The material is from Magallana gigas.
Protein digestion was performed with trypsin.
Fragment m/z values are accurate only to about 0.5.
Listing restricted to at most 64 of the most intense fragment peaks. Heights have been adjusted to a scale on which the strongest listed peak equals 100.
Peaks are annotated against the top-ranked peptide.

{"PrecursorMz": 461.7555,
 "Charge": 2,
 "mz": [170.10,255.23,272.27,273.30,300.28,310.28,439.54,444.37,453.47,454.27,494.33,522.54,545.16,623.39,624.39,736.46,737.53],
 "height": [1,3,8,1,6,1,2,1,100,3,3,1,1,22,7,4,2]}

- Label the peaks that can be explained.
  310.28: y2, 494.33: y4, 623.39: y5, 736.46: y6, 300.28: b2, 272.27: a2, 624.39: y5 isotope, 737.53: y6 isotope

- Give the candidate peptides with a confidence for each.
  WLEALYK, 0.99